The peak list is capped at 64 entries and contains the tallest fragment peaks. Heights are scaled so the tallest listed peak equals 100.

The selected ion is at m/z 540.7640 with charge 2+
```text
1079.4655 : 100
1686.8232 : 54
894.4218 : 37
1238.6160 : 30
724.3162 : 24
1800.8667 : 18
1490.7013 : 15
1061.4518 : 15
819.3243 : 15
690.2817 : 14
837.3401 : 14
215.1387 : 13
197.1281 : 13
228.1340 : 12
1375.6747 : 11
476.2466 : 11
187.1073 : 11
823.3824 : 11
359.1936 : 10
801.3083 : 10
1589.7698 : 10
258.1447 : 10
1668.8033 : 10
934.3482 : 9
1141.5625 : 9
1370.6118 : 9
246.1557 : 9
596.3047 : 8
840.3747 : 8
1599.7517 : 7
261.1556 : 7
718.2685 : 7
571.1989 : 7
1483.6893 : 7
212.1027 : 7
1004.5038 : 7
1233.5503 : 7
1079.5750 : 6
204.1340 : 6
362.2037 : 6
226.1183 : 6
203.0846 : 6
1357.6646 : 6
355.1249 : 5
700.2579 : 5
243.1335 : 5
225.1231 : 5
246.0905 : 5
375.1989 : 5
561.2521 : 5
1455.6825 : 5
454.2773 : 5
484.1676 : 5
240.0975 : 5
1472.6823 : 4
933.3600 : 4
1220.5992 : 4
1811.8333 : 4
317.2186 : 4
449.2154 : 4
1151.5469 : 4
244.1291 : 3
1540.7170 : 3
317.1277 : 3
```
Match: SVAVYSDPDK
Confidence: high
Other candidates: none close
Monoisotopic mass: 1079.5135 Da; Precursor error: -0.1 ppm; Share of listed intensity explained: 16%; Cleavages seen: 5 of 9; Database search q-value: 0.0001; Protein's organism: Saccharomyces cerevisiae; Neutral mass: 1079.513 Da
Labelled peaks: b2 (187.1073) | y2-H2O (244.1291) | b3 (258.1447) | y3 (359.1936) | y5 (561.2521) | y6 (724.3162) | y7 (823.3824) | y8 (894.4218)

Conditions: Species of origin: Saccharomyces cerevisiae. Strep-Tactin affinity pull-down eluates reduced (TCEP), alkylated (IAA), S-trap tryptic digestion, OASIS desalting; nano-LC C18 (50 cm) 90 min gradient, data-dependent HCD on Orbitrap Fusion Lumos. Sample conditions: material: affinity pull-down eluate. Peptides were generated by digestion with trypsin. Instrument for these spectra: Orbitrap Fusion Lumos. Processing: isotope clusters collapsed and converted to charge 1; other peaks left as measured.